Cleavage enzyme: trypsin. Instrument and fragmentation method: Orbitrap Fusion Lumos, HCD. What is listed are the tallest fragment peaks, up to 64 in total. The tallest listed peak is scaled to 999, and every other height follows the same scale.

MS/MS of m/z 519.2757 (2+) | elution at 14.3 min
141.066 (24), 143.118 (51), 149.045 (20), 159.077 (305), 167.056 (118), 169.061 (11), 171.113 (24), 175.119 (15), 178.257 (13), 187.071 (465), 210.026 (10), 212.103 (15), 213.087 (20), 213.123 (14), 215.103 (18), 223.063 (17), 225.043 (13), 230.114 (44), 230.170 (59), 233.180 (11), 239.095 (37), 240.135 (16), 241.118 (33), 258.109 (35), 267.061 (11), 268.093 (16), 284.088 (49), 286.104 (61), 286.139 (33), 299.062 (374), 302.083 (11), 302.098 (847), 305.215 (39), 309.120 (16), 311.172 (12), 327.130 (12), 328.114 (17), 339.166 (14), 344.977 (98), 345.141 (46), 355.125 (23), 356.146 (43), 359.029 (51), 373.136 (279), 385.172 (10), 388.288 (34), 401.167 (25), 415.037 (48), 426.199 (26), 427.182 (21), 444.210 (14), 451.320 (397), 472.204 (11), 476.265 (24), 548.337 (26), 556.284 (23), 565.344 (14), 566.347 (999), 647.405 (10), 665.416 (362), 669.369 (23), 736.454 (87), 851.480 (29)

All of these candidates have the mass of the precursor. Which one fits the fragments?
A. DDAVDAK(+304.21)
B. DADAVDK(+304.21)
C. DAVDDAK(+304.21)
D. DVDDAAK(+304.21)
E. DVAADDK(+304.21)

B, namely DADAVDK(+304.21). b and y ions matched to peaks: 4 for A, 9 for B, 5 for C, 2 for D and 5 for E.

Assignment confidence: 98%
Ions assigned:
451.320: y(1)
566.347: y(2)
665.416: y(3)
736.454: y(4)
851.480: y(5)
187.071: b(2)
302.098: b(3)
373.136: b(4)
472.204: b(5)
548.337: y(2)-H2O
647.405: y(3)-H2O
169.061: b(2)-H2O
284.088: b(3)-H2O
355.125: b(4)-H2O
159.077: a(2)
345.141: a(4)
444.210: a(5)
143.118: internal-AV-CO
171.113: internal-AV
215.103: internal-VD
258.109: internal-ADA
286.139: internal-DAV
401.167: internal-DAVD
305.215: cleaved tag